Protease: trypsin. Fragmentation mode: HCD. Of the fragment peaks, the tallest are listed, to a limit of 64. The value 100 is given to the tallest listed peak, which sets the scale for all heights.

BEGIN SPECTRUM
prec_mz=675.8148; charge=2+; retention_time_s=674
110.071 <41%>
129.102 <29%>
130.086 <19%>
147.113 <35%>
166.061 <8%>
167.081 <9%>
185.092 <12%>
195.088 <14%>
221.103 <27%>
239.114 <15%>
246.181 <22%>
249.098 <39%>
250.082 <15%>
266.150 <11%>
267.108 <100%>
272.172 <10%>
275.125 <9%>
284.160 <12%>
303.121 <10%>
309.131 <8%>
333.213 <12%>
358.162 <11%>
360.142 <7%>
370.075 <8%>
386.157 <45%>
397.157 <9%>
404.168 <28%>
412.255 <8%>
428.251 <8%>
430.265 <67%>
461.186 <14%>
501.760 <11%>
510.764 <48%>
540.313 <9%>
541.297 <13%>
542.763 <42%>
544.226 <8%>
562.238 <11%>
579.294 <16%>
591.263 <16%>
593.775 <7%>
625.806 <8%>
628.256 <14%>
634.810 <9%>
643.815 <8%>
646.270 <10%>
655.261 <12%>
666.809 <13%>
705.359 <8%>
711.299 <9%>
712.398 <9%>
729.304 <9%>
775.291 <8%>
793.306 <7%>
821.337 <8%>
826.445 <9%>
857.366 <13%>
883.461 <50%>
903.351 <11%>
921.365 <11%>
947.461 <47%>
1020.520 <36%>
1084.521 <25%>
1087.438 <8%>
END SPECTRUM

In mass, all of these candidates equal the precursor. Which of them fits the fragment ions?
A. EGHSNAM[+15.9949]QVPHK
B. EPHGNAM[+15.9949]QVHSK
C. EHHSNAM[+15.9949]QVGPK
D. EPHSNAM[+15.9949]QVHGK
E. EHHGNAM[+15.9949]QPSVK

(E)
How many b and y ions match? 1 for A, 1 for B, 6 for C, 1 for D and 15 for E.

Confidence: 99%
Marked peaks: imm H at 110.07, y1-H2O at 129.10, y1-NH3 at 130.09, y1 at 147.11, internal-PS-H2O at 167.08, internal-PS at 185.09, internal-HG at 195.09, a2 at 239.11, y2 at 246.18, b2-H2O at 249.10, internal-PSV-H2O at 266.15, b2 at 267.11, internal-HH at 275.13, internal-PSV at 284.16, internal-HGN at 309.13, y3 at 333.21, b3-H2O at 386.16, b7++ at 397.16, b3 at 404.17, y4-H2O at 412.26, y4 at 430.27, b4 at 461.19, y10-CH4SO++ at 510.76, y5-H2O at 540.31, y5-NH3 at 541.30, y10++ at 542.76, b10-H2O++ at 544.23, b6-H2O at 628.26, prec-CH4SO++ at 643.82, b6 at 646.27, prec-H2O++ at 666.81, y6 at 705.36, y7-CH4SO at 712.40, b7-CH4SO at 729.30, b7-H2O at 775.29, b7 at 793.31, y8-CH4SO at 826.45, b8-CH4SO at 857.37, y9-CH4SO at 883.46, b8-H2O at 903.35, b8 at 921.37, y9 at 947.46, y10-CH4SO at 1020.52, y10 at 1084.52, b10-H2O at 1087.44